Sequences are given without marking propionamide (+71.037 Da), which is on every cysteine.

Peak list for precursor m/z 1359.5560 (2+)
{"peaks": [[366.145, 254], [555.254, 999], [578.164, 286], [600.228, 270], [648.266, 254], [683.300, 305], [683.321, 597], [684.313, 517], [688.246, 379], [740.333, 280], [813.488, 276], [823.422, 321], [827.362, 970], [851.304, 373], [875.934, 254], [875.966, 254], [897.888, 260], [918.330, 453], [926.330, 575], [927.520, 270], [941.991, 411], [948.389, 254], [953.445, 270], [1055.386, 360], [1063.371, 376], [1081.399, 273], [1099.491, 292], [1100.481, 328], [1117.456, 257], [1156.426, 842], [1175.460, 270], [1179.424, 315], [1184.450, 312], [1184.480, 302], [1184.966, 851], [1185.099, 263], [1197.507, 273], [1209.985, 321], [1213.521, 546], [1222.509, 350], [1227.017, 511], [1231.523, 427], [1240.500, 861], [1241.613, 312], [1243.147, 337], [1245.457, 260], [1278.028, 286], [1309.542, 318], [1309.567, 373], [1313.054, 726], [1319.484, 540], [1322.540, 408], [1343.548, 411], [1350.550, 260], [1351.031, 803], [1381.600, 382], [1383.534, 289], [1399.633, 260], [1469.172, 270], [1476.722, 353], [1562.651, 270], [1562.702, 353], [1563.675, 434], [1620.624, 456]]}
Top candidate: QGGAGPSQGSGGGTGGSVYTEDNDDDLYG
How sure: fairly confident, 90%
Theoretical neutral mass: 2717.0961 Da
Error: +0.5 ppm
Backbone bonds with an ion: 10 of 28
Species: Homo sapiens
Termini: one end was not made by the enzyme
Order not fixed by the main ion series: Q1-S7, G11-T14, S17-V18, D22-G29
Fragment matches: 926.330: y8; 1055.386: y9 +E; 1156.426: y10 +T; 1319.484: y11 +Y; 555.254: b7; 683.321: b8 +Q; 740.333: b9 +G; 827.362: b10 +S; 1099.491: b14; 1213.521: b16 +GG; 1399.633: b18 +SV; 1562.702: b19 +Y; 1381.600: b18-18; 1350.550: p-18(2+); 1351.031: p-17(2+)

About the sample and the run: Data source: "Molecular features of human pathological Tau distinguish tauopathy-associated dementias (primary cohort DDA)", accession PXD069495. In terms of species, the sample is from Homo sapiens. Sample details: material: cerebral cortex; clinical group: chronic traumatic encephalopathy; extract: sarkosyl-insoluble fraction. Digest: trypsin. The instrument used was timsTOF Pro.